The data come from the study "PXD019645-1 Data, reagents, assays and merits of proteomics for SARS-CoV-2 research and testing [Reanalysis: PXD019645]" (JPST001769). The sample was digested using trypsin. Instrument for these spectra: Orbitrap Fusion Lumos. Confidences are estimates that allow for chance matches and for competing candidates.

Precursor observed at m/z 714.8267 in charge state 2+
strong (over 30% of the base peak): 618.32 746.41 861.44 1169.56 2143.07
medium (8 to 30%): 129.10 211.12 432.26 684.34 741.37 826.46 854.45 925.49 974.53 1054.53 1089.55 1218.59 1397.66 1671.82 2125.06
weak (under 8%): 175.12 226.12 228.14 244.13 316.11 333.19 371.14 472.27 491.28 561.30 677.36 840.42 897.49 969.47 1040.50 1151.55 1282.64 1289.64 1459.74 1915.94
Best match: EMQAEYWSVSAK
Certainty: strong, 90%
Precursor error: -0.2 ppm; Explained intensity: 6%; Cleavages seen: 5 of 11; Neutral mass: 1427.639 Da; Residues the ladder does not order: E1-Q3, S8-K12
Labelled peaks: y1-H2O = 129.10, b3-H2O = 371.14, y5 = 491.28, y6 = 677.36, y7 = 840.42, y8 = 969.47, y9 = 1040.50